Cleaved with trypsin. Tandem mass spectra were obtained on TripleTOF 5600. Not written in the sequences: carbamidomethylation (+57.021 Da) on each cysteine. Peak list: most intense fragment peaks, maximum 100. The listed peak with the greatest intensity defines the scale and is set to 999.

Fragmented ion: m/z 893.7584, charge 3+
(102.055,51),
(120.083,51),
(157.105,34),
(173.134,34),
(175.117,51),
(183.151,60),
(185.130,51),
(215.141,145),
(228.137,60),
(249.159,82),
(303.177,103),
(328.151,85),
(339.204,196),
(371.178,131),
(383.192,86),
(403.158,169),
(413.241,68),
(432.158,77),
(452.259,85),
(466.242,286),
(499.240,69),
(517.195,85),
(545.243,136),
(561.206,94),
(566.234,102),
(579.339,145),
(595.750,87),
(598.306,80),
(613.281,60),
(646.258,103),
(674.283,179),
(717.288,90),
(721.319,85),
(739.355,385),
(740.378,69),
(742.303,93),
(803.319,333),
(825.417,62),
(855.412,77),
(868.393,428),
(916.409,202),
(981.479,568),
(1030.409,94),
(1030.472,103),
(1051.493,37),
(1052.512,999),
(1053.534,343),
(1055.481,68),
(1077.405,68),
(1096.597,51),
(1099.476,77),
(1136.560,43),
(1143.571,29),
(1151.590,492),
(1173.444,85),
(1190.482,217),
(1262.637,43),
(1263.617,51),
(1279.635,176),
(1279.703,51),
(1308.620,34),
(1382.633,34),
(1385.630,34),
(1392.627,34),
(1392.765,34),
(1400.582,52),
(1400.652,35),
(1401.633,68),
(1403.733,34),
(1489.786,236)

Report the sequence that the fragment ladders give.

The uncharged mass of the precursor at m/z 893.7584 (3+) is 2678.253 Da.

y series, C-terminal residue first, counted from water plus a proton (19.018):
y1 175.117: +156.099 = R
y2 303.177: +128.060 = Q
y3 466.242: +163.065 = Y
y5 739.355: +273.113 = a gap (could be C(+57.02) + L/I, or S + W, in either order)
y6 868.393: +129.038 = E
y7 981.479: +113.086 = L/I
y8 1052.512: +71.033 = A
y9 1151.590: +99.078 = V
y10 1279.635: +128.045 = Q
y12 1489.786: +210.151 = a gap (could be L/I + P, in either order)
Delta mass, final y ion to intact peptide (MH+): 1189.47 = an unresolved gap

b series read N-terminus first; origin at a proton (1.007):
b ion 403.158: +402.151 = an unresolved gap
b ion 545.243: +142.085 = tentatively A + A
b ion 674.283: +129.040 = E
b ion 803.319: +129.036 = E
b ion 916.409: +113.090 = L/I
b ion 1030.472: +114.063 = N

Joining the ladders at b 1030.472 and y 1489.786: 160.01 = C(+57.02)

Together the steps give [402.151 Da][142.085 Da]EELNC[210.151 Da]QVALE[273.113 Da]YQR, with each open stretch written as its mass. Leu and Ile weigh the same, so both are written L.

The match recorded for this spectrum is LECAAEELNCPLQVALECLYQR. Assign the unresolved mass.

LEC(+57.02) accounts for the 402.151 gap (calc. 402.157).
AA accounts for the 142.085 gap (calc. 142.074).
PL accounts for the 210.151 gap (calc. 210.137).
C(+57.02)L accounts for the 273.113 gap (calc. 273.115).
Calculated mass 2678.250 Da; observed 2678.253 Da.

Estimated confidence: 99%
Interpreted peaks:
mz,ion
1052.51,y8
981.48,y7
1151.59,y9
868.39,y6
739.36,y5
803.32,b7
466.24,y3
1489.79,y12
1190.48,b10
916.41,b8
339.20,int PLQ
674.28,b6
1279.64,y10
403.16,b3
215.14,a2
545.24,b5
371.18,int CPL
303.18,y2
1030.47,b9
1173.44,b10-NH3
432.16,int ECAA
413.24,int VALE
825.42,y13(2+)
102.06,Imm-E
175.12,y1
185.13,int AL
1262.64,y10-NH3
1382.63,b12-H2O